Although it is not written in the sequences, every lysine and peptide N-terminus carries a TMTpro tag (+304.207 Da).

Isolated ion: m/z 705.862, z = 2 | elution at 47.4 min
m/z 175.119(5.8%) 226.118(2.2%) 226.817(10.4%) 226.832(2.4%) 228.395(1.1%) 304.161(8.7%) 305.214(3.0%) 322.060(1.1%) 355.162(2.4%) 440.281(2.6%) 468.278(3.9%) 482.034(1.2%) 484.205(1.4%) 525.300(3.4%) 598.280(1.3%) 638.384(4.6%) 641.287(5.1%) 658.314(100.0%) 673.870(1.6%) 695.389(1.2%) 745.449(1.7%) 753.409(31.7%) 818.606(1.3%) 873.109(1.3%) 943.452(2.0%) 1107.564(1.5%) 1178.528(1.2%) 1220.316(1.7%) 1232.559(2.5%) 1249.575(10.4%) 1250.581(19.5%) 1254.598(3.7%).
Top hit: YGLDPQEER, almost certain
Intensity explained: 74% | Cleavages seen: 6 of 8 | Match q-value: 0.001
Assignments:
* 175.12 = y1
* 226.12 = internal PQ
* 304.16 = y2
* 305.21 = cleaved tag
* 355.16 = internal PQE
* 440.28 = a1
* 468.28 = b1
* 484.21 = internal PQEE
* 525.30 = b2
* 638.38 = b3
* 641.29 = y5-NH3
* 658.31 = y5
* 753.41 = b4
* 943.45 = y8
* 1107.56 = b7

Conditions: Digested with trypsin. Instrument used: Orbitrap Fusion Lumos.